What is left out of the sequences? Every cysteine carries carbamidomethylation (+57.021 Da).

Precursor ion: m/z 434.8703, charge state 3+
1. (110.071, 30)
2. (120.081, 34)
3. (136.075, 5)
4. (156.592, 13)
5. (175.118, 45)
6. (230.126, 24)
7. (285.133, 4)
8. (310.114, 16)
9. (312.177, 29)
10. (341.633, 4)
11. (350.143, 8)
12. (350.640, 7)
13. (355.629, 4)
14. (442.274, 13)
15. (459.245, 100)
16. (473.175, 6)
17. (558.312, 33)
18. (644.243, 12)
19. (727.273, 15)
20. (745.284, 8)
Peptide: DGHYNGTVFHR (prob. 0.99)
Matched intensity: 91%
From protein: Peptidyl-prolyl cis-trans isomerase (ppiB, Q88IU6)
Location: 35-45
Organism: Pseudomonas putida
Fragment assignments: 110.07 (imm H), 120.08 (imm F), 136.08 (imm Y), 156.59 (y2 2+), 175.12 (y1), 230.13 (y3 2+), 285.13 (internal-FH), 310.11 (b3), 312.18 (y2), 459.25 (y3), 473.18 (b4), 558.31 (y4), 644.24 (b6), 727.27 (b7-H2O), 745.28 (b7)

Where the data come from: The specimen is from Pseudomonas putida KT2440. Sample details: strain: PaW85 (KT2440 isogenic); material: whole cells; genotype: rluA deletion; medium: M9 glucose + casamino acids; time: mid-log phase. Peptides were generated by digestion with trypsin. Mass spectrometer used: LTQ Orbitrap XL.